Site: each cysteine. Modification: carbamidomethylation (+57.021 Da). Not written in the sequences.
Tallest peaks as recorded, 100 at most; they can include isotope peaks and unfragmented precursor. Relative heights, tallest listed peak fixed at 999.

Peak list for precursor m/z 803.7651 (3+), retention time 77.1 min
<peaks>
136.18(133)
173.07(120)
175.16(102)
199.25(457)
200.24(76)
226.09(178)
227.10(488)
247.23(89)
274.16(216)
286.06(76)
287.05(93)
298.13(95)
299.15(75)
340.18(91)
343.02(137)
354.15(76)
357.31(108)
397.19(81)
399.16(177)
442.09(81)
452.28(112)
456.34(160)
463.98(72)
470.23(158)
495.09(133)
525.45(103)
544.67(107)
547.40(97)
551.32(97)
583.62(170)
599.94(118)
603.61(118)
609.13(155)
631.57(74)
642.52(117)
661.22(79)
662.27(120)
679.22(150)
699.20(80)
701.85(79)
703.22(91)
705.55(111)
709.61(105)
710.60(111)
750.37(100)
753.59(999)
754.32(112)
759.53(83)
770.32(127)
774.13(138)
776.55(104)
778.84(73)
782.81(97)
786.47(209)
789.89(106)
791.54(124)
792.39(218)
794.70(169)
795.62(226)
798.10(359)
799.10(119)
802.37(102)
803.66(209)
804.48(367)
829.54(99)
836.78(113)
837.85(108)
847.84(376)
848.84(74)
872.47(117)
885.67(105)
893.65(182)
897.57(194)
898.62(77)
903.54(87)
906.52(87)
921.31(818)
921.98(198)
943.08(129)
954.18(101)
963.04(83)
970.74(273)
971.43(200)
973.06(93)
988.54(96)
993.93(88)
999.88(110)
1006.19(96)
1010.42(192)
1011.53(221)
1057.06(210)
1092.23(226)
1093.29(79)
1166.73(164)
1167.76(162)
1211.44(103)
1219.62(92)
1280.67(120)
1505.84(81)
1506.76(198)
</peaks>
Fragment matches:
  175.16 y1+ +R
  173.07 y3++ +VA
  703.22 y6+ +NED
  1010.42 y9+ +IGH
  1505.84 y14+
  753.59 y14++
  847.84 y16++ +ST
  921.31 y17++ +F
  970.74 y18++ +V
  1006.19 y19++ +A
  1092.23 y21++ +AT
  227.10 b2+ +LI
  298.13 b3+ +A
  399.16 b4+ +T
  470.23 b5+ +A
  286.06 y5-H2O++
  551.32 b6-H2O+
  776.55 b16-H2O++
  199.25 a2+
  798.10 precursor-H2O+++
Putative peptide: LIATAVFSTPEIGVIGHNEDVAR [very high, 99%]
Modified residues: none | Calculated mass: 2408.2700 Da | Error: +1.5 ppm | Explained intensity: 35% | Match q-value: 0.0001 | Observed mass: 2408.273 Da | Order not fixed by the main ion series: S8-T9, P10-V14, I15-H17, N18-D20, V21-A22

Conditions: The origin of the sample is Methylorubrum extorquens PA1. Sample conditions: strain: PA1; material: bacterial cells; setting: in planta (Arabidopsis thaliana phyllosphere). Proteins were cut into peptides with trypsin. The spectra come from Orbitrap Fusion, and fragmentation was by HCD. Fragment m/z values are accurate only to about 0.5.